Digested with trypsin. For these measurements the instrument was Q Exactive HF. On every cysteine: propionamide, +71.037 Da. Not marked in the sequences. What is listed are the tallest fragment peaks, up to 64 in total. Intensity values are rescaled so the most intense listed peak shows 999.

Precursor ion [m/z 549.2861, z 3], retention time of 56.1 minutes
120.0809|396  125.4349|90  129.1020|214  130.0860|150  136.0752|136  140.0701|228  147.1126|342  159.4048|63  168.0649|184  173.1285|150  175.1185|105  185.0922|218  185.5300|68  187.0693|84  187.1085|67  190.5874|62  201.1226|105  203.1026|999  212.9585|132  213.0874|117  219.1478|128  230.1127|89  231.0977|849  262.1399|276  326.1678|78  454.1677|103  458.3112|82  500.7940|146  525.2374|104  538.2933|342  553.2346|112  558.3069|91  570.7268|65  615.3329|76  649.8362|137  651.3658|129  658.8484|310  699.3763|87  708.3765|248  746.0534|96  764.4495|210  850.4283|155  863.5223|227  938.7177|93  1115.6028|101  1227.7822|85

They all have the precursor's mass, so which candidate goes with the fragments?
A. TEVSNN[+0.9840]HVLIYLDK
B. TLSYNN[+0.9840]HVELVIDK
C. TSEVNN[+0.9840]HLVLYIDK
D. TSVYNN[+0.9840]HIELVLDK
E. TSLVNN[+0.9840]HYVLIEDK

Which one? A, TEVSNN[+0.9840]HVLIYLDK.

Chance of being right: 95%
Identified fragments: y1 +K (147.1126); y2 +D (262.1399); y4 +YL (538.2933); y5 +I (651.3658); y6 +L (764.4495); y7 +V (863.5223); y8^2+ +H (500.7940); y9 +N[+0.9840] (1115.6028); y9^2+ (558.3069); y10^2+ +N (615.3329); y11^2+ +S (658.8484); y12^2+ +V (708.3765); b2 +TE (231.0977); y1-H2O (129.1020); y1-NH3 (130.0860); y11-H2O^2+ (649.8362); y12-H2O^2+ (699.3763); b2-H2O (213.0874); a2 (203.1026); internal-VS (187.1085); internal-SNN[+0.9840]H (454.1677); imm. Y (136.0752)